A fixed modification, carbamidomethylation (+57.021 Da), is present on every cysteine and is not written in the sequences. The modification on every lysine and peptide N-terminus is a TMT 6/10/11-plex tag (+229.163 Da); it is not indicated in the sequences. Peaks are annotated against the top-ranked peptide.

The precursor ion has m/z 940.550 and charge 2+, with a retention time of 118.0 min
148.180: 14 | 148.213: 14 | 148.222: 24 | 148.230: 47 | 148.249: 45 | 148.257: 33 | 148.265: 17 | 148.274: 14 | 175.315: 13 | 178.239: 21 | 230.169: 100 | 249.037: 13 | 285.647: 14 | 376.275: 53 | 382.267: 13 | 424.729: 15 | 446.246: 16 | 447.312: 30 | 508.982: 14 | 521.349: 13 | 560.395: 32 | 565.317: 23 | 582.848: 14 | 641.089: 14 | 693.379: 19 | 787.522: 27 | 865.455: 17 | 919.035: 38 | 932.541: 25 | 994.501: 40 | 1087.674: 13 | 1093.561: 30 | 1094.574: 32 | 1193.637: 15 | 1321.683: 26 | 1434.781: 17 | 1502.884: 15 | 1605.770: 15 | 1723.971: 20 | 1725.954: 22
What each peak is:
- 376.275: y(1) +K
- 447.312: y(2) +A
- 560.395: y(3) +L
- 787.522: y(5) +VQ
- 565.317: b(3) +TFS
- 693.379: b(4) +Q
- 865.455: b(6) +TA
- 994.501: b(7) +E
- 1093.561: b(8) +V
- 230.169: tag ion
Match: TFSQTAEVVQLAK
Posterior probability: 0.99
Chemical formula: C79[13C]8H144N18[15N]2O25
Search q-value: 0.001
From protein: Coiled-coil domain containing 51 (CCDC51, A0ABI8ALV5)
Position in protein: 350-362
Measured neutral mass: 1879.085 Da

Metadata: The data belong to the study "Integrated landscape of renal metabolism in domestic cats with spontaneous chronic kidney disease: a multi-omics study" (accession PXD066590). The sample comes from Felis catus. Conditions of this sample: material: kidney cortex. The peptides come from proteins digested with trypsin. The instrument in this experiment was Orbitrap Fusion Lumos.